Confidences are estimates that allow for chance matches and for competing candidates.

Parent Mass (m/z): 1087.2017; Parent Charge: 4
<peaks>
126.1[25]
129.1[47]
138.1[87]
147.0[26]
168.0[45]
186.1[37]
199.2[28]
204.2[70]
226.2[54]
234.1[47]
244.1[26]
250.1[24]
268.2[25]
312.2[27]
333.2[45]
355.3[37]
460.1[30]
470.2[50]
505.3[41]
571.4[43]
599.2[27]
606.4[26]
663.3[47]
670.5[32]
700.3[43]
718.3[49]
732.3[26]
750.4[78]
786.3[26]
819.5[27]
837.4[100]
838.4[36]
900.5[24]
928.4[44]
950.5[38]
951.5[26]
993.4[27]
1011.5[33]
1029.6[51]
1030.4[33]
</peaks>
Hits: unassigned

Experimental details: Sample from Mus musculus. Analysis was carried out on Orbitrap Fusion Lumos. Fragment masses are of low resolution, good to about 0.5 m/z.